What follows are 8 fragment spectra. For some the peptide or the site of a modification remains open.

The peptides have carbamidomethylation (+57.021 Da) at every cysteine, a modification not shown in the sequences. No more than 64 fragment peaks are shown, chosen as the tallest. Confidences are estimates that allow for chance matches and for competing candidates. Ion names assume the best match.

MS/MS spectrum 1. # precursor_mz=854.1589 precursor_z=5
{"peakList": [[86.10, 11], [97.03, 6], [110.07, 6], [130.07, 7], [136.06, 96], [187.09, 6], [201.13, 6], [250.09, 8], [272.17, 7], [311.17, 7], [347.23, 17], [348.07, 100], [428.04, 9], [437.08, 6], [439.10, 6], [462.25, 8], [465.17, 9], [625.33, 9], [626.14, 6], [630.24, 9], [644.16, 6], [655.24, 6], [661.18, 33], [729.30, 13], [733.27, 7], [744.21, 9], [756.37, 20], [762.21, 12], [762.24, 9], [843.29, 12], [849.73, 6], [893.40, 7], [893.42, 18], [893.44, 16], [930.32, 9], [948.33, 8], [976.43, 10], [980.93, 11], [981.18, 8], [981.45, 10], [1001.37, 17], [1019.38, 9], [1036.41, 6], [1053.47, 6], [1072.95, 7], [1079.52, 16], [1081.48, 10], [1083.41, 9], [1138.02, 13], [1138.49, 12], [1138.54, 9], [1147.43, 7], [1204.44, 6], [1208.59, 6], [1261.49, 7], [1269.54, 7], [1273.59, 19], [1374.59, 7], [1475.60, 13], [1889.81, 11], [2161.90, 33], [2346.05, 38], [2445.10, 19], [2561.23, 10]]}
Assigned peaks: nothing assigned
Sequence: no reliable match

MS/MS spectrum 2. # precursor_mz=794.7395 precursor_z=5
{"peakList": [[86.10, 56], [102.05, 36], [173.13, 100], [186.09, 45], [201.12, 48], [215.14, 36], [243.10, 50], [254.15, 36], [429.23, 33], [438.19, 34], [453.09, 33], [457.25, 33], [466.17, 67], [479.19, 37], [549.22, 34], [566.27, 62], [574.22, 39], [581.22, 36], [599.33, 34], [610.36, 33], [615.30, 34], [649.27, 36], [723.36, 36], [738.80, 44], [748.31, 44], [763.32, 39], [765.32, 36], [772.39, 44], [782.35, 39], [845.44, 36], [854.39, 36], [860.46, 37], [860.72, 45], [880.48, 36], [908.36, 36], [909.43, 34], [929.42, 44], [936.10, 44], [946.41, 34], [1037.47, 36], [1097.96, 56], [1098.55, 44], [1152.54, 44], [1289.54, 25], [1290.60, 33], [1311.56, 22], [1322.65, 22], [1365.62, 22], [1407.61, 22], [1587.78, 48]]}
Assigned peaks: nothing assigned
Sequence: unassigned

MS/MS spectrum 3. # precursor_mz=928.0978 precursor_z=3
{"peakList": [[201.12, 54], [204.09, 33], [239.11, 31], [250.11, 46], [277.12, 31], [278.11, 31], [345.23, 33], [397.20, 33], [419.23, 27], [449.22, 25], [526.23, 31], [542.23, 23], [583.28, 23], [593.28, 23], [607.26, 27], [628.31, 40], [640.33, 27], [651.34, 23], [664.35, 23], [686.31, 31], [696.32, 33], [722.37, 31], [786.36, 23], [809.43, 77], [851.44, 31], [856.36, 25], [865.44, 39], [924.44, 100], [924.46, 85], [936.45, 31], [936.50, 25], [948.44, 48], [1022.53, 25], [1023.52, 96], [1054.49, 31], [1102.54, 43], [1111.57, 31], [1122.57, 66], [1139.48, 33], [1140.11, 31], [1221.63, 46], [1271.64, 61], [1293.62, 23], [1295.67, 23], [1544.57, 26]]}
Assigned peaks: nothing assigned
Sequence: no confident match

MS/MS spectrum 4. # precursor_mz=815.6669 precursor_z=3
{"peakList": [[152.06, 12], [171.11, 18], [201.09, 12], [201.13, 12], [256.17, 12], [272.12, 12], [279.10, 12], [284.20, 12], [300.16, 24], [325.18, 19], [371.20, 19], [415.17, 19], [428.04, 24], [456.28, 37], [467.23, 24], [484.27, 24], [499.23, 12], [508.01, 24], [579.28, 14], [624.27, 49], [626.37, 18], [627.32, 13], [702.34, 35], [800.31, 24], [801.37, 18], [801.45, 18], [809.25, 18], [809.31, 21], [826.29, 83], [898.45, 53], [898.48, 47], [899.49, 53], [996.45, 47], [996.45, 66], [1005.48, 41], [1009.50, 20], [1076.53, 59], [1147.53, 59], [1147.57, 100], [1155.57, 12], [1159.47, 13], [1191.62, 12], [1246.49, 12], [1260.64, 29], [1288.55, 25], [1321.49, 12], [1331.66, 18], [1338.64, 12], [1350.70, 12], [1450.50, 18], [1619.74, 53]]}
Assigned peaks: [(800.31, "y6"), (996.45, "y8"), (1288.55, "y10"), (1619.74, "y13"), (279.10, "b2"), (826.29, "b7"), (702.34, "y6-H3PO4"), (898.45, "y8-H3PO4")]
Sequence: YDSGCGWPSFYEPVSEES[Phospho]IR (confidence 75%); YDSGCGWPSFYEPVS[Phospho]EESIR (confidence 15%)
The peaks do not settle the modification site.
Protein's organism: Escherichia coli

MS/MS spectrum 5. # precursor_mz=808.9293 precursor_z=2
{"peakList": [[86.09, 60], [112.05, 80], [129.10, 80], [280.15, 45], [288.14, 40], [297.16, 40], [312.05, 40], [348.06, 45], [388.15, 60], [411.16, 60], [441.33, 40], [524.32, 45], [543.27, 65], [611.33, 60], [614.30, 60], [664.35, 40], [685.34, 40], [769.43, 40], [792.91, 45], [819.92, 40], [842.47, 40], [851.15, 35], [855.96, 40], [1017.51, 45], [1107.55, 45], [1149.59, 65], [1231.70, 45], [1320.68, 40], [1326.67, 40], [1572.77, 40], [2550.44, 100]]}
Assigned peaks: nothing assigned
Sequence: unknown

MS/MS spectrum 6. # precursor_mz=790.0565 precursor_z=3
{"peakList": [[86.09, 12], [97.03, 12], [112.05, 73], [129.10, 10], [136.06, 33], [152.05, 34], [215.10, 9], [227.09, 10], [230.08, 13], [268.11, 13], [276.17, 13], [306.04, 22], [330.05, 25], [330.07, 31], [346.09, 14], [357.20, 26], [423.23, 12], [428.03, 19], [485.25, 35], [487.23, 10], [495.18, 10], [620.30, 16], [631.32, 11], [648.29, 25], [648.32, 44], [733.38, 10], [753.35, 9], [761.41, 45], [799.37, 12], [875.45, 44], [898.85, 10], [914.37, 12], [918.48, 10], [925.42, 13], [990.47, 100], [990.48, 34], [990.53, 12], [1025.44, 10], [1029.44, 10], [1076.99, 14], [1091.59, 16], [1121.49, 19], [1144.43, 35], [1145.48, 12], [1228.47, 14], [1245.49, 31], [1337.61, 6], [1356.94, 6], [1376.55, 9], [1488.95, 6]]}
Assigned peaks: nothing assigned
Sequence: none found

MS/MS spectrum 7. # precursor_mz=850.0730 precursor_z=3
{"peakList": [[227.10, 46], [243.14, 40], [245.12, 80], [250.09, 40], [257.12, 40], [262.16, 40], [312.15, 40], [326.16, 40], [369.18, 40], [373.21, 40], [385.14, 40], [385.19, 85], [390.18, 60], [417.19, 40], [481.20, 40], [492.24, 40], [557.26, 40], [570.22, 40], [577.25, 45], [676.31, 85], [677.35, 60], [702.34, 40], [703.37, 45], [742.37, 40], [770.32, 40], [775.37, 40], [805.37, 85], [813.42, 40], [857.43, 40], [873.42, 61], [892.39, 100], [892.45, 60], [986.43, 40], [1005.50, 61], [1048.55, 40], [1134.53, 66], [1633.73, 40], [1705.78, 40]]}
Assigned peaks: nothing assigned
Sequence: no reliable match

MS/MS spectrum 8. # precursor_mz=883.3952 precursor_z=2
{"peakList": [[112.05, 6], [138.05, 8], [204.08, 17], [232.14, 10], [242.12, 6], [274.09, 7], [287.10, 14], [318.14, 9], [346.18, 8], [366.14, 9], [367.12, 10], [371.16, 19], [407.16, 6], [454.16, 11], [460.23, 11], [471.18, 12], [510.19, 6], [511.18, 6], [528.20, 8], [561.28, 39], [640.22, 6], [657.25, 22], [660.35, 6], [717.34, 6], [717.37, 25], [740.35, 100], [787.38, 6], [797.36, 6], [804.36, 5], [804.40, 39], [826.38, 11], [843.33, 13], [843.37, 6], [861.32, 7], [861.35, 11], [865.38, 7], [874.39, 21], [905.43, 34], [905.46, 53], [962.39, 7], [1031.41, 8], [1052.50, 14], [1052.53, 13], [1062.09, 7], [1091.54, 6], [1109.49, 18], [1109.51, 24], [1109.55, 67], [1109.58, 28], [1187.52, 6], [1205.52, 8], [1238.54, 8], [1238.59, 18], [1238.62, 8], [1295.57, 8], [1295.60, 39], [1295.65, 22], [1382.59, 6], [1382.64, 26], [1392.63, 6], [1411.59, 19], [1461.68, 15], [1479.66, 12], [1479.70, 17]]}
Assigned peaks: [(1052.50, "y8"), (1109.51, "y9"), (366.14, "b3"), (657.25, "b5"), (1205.52, "b10"), (1382.64, "y11-H2O"), (1187.52, "b10-H2O"), (874.39, "precursor-H2O^2")]
Sequence: LAT[Phospho]QYGSRFTPCER (confidence 25%); LATQY[Phospho]GSRFTPCER (confidence 5%)
The peaks do not settle the modification site.

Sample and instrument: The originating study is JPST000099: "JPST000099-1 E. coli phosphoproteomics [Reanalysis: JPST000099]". Sampled organism(s): Escherichia coli. The peptides come from proteins digested with trypsin. Instrument = TripleTOF 5600.